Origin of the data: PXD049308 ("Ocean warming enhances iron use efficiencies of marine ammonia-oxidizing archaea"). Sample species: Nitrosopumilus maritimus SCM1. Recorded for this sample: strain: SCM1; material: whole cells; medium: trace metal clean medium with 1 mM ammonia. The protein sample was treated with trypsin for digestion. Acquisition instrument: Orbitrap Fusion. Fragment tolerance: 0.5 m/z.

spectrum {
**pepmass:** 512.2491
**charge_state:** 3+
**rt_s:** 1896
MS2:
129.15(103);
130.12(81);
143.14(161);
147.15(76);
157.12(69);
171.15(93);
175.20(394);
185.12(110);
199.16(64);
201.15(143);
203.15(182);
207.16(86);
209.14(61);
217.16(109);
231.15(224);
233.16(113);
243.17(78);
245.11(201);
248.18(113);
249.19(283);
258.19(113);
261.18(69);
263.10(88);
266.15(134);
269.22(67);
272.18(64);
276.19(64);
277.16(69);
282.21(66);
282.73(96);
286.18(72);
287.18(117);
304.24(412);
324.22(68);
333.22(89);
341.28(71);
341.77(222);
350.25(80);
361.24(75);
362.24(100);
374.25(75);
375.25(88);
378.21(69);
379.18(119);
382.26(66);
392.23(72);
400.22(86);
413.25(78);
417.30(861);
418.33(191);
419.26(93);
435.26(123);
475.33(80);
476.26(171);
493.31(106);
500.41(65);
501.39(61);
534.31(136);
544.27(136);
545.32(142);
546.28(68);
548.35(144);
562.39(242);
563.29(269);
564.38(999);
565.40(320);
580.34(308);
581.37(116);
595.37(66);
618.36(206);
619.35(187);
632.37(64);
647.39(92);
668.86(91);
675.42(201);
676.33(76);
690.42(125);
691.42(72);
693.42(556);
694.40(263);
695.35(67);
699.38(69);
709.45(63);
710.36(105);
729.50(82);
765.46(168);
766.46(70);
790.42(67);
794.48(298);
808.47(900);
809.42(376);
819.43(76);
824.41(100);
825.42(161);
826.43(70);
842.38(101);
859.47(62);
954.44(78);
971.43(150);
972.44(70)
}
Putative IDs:
1. QHLNSFDEFLER [99%]
Modifications: none; Chemical formula: C68H99N19O22; Error: +2.8 ppm; Bonds covered: 10 of 11; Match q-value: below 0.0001; Protein's organism: Nitrosopumilus maritimus; Order taken from the database: Q1-H2
Peak assignments:
y4 564.38
y6 808.47
y3 417.30
y5 693.42
y2 304.24
y1 175.20
y6+i 809.42
y4+i 565.40
b5 580.34
b2-NH3 249.19
b5-NH3 563.29
y5+i 694.40
y5-H2O 675.42
y3+i 418.33
b4-NH3 476.26
b8 971.43
b2 266.15
b3 379.18
y2-NH3 287.18
b5+i 581.37
b2-H2O 248.18
b4 493.31
b7 842.38
b3-NH3 362.24
b7-H2O 824.41
y4^2 282.73
b4-H2O 475.33
b8-NH3 954.44
y5-H2O+i 676.33
b3-H2O 361.24
y2-H2O 286.18
b8+i 972.44
y1-H2O 157.12
y6-H2O 790.42
y3^2 209.14